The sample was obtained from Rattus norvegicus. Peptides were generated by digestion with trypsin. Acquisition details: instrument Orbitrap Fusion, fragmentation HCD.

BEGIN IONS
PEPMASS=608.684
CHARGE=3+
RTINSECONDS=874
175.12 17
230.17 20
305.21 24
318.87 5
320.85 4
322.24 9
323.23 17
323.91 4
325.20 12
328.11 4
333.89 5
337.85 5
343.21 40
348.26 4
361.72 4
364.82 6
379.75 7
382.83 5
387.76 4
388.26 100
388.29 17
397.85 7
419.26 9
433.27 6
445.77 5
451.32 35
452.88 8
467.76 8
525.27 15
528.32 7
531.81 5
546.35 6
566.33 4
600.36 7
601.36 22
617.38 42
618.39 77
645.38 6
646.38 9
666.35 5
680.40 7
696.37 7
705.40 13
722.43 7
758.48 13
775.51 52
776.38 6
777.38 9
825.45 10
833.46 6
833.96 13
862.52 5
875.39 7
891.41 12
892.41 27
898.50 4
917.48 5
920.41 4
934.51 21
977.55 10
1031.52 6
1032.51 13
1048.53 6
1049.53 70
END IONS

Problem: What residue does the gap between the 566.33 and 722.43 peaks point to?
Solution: Gap 156.10: arginine (R), residue mass 156.10.

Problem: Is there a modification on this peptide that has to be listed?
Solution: Yes, it carries a TMTpro tag on the N-terminus and a TMTpro tag on K10.

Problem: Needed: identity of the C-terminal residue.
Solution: Lysine, written K.

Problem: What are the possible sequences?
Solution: (+304.21)-NFRPDDPARK(+304.21), 99%

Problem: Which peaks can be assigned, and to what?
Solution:
305.21: whole tag
325.20: PAR internal
328.11: PDD internal
361.72: b3 2+
379.75: y4-NH3 2+
388.26: y4 2+
419.26: b1
445.77: y5 2+
451.32: y1
467.76: b5 2+
525.27: b6 2+
566.33: b2
705.40: b3-NH3
722.43: b3
758.48: y4-NH3
775.51: y4
917.48: b5-NH3
934.51: b5
1031.52: b6-H2O
1032.51: b6-NH3
1049.53: b6